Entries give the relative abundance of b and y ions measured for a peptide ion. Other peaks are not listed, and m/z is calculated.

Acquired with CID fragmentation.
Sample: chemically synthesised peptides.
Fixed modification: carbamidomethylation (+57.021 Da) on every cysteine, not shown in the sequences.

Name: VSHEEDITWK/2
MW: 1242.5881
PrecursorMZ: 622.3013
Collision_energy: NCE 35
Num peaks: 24
187.11 1 b2
324.17 3 b3
333.19 3 y2
349.14 1 b6^2
396.20 1 y6^2
405.69 1 b7^2
434.24 5 y3
453.21 4 b4
456.21 1 b8^2
460.72 1 y7^2
529.25 100 y8^2
547.32 15 y4
549.25 2 b9^2
572.77 30 y9^2
582.25 4 b5
662.35 4 y5
697.28 8 b6
791.39 11 y6
810.36 5 b7
911.41 5 b8
920.44 18 y7
1057.49 3 y8
1097.49 3 b9
1144.53 1 y9

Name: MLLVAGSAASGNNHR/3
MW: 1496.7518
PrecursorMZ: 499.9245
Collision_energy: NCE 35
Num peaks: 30
156.59 1 y2^2
175.12 1 y1
245.13 12 b2
299.15 1 y5^2
312.18 1 y2
342.66 1 y6^2
358.22 7 b3
378.18 1 y7^2
413.70 1 y8^2
426.22 1 y3
457.22 7 y9^2
457.28 7 b4
485.73 15 y10^2
521.24 28 y11^2
528.32 3 b5
540.26 1 y4
570.78 32 y12^2
585.34 1 b6
597.29 1 y5
627.32 100 y13^2
662.33 1 b14^2
672.37 1 b7
683.86 16 y14^2
684.32 16 y6
743.41 1 b8
755.35 1 y7
814.45 1 b9
826.39 1 y8
901.48 1 b10
970.44 1 y10

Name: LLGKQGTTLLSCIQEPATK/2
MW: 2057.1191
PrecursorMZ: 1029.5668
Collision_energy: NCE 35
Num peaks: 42
319.20 1 y3
412.29 5 b4
416.25 48 y4
513.32 1 b10^2
517.25 3 y9^2
540.35 20 b5
545.29 11 y5
597.37 6 b6
630.34 1 y11^2
636.85 4 b12^2
673.35 11 y6
693.39 3 b13^2
698.42 13 b7
731.38 3 y13^2
757.42 2 b14^2
786.44 16 y7
799.47 24 b8
870.47 4 b16^2
887.97 15 y16^2
905.99 8 b17^2
912.55 33 b9
916.48 54 y17^2
946.47 28 y8
956.51 19 b18^2
973.02 19 y18^2
1033.50 13 y9
1112.67 16 b11
1146.58 65 y10
1259.67 38 y11
1272.70 10 b12
1360.71 37 y12
1385.78 20 b13
1461.76 17 y13
1513.84 24 b14
1518.78 76 y14
1642.88 100 b15
1646.84 38 y15
1739.94 1 b16
1810.97 5 b17
1831.96 2 y17
1912.02 3 b18
1945.04 1 y18

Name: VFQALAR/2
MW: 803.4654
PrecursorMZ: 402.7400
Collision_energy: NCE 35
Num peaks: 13
175.12 4 y1
246.16 13 y2
247.14 42 b2
279.67 13 y5^2
353.21 8 y6^2
359.24 11 y3
375.20 24 b3
430.28 39 y4
446.24 7 b4
558.34 100 y5
559.32 25 b5
630.36 3 b6
705.40 6 y6

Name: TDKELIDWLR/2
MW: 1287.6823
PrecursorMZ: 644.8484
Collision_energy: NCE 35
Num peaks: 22
217.08 1 b2
288.20 4 y2
294.16 1 b5^2
345.18 8 b3
408.21 1 b7^2
408.24 1 y6^2
472.76 1 y7^2
474.22 87 b4
474.28 87 y3
501.25 1 b8^2
536.81 96 y8^2
587.30 22 b5
589.31 63 y4
594.32 10 y9^2
700.39 21 b6
702.39 55 y5
815.41 100 b7
815.48 100 y6
944.52 57 y7
1001.49 4 b8
1072.61 5 y8
1114.58 6 b9

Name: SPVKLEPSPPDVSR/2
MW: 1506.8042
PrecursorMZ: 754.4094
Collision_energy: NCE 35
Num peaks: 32
262.15 1 y2
284.16 5 b3
361.22 8 y3
376.22 1 b7^2
379.20 1 y7^2
412.26 8 b4
427.72 1 y8^2
468.26 1 b9^2
476.25 1 y4
492.24 1 y9^2
525.34 14 b5
573.30 1 y5
574.30 1 b11^2
612.83 18 y11^2
623.84 1 b12^2
654.38 50 b6
662.37 4 y12^2
667.35 2 b13^2
670.35 9 y6
710.89 4 y13^2
757.38 1 y7
838.47 5 b8
854.44 100 y8
935.52 1 b9
983.48 31 y9
1032.57 1 b10
1096.56 29 y10
1147.60 5 b11
1224.66 5 y11
1246.67 2 b12
1323.73 1 y12
1333.70 2 b13

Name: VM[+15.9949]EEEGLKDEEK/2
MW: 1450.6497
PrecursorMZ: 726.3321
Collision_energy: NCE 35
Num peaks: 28
247.11 14 b2
276.16 32 y2
376.15 14 b3
381.21 2 y6^2
405.20 22 y3
474.24 6 y8^2
505.20 15 b4
520.22 51 y4
524.24 1 b9^2
538.76 5 y9^2
588.76 3 b10^2
603.28 36 y10^2
634.24 16 b5
648.32 50 y5
653.28 5 b11^2
676.80 100 y11^2
691.26 6 b6
761.40 13 y6
804.34 26 b7
818.43 94 y7
932.44 6 b8
947.47 61 y8
1047.47 50 b9
1076.51 49 y9
1176.51 73 b10
1205.55 90 y10
1305.55 35 b11
1352.59 1 y11